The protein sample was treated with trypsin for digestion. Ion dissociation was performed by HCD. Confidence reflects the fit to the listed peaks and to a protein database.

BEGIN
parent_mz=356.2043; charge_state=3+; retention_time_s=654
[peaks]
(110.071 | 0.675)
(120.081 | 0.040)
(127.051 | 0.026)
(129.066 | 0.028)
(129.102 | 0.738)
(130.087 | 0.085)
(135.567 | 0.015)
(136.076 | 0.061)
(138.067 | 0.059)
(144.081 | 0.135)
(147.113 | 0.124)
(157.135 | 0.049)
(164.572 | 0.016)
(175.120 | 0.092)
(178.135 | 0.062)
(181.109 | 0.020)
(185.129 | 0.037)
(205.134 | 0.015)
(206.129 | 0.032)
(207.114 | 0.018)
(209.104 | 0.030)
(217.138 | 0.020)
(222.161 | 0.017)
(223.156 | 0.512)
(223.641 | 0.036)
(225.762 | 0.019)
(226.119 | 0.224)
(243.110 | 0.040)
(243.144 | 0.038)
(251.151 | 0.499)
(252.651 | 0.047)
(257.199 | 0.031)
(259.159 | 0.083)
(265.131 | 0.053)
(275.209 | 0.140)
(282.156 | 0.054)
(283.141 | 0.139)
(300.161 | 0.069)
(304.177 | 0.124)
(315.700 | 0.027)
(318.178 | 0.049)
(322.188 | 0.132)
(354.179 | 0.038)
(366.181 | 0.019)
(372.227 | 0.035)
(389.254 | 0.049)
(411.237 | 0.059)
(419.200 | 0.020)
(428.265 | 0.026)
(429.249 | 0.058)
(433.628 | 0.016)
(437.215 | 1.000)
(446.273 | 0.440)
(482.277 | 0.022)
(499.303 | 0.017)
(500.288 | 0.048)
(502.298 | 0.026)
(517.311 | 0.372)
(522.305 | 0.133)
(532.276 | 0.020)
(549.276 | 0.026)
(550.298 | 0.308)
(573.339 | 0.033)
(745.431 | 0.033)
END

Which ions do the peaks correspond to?
y1 +K at 147.113, y2 +K at 275.209, y3 +N at 389.254, y4 +G at 446.273, y4++ at 223.641, y5 +A at 517.311, y5++ at 259.159, y6++ +L at 315.700, b2 +HI at 251.151, b3 +A at 322.188, b4 +D at 437.215, b5 +L at 550.298, y1-H2O at 129.102, y1-NH3 at 130.087, y2-H2O at 257.199, y3-NH3 at 372.227, y4-H2O at 428.265, y4-NH3 at 429.249, y5-NH3 at 500.288, b3-H2O at 304.177, b4-H2O at 419.200, a2 at 223.156, a5 at 522.305, internal-AG at 129.066, internal-IA-CO at 157.135, internal-IA at 185.129, internal-AGN at 243.110, internal-NK at 243.144, immonium H at 110.071

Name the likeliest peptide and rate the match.
HIADLAGNKK (very high, 99%)

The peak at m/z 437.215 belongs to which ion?
The peak at m/z 437.215 is the ion b4, which here means the first 4 residues (HIAD), charge 1+.

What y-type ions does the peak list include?
y1, y2, y3, y4, y5 and y6.

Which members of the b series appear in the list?
b2, b3, b4 and b5.